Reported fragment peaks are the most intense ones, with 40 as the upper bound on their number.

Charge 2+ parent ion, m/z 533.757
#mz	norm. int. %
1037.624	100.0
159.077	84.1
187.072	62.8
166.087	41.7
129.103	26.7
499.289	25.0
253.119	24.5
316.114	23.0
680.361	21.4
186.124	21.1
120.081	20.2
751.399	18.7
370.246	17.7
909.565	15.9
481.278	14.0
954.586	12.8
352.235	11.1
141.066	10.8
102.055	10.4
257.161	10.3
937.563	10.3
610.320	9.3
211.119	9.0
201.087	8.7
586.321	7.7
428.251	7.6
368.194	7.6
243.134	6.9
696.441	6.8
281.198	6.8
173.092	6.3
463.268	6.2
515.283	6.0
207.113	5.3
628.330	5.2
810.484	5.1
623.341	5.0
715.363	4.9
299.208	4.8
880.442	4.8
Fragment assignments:
166.09: y1 +F
253.12: y2 +S
623.34: y5 +KLE
680.36: y6 +G
751.40: y7 +A
880.44: y8 +E
187.07: b2 +DA
316.11: b3 +E
159.08: a2
173.09: internal AE-CO
186.12: internal GK
201.09: internal AE
243.13: internal LE
257.16: internal AGK
299.21: internal GKL
370.25: internal AGKL
428.25: internal GKLE
102.06: imm(E)
120.08: imm(F)
Possible peptides: {"DAEAGKLESF": "firm"}
Modified residues: none | Chemical formula: C46H71N11O18 | Theoretical neutral mass: 1065.4979 Da | Intensity explained: 57% | Backbone bonds with an ion: 6 of 9 | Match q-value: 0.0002 | Organism: Caenorhabditis elegans | Precursor neutral mass: 1065.499 Da | Specificity: one end was not made by the enzyme

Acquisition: The sample originates from Caenorhabditis elegans. Enzymatic digestion was performed using chymotrypsin.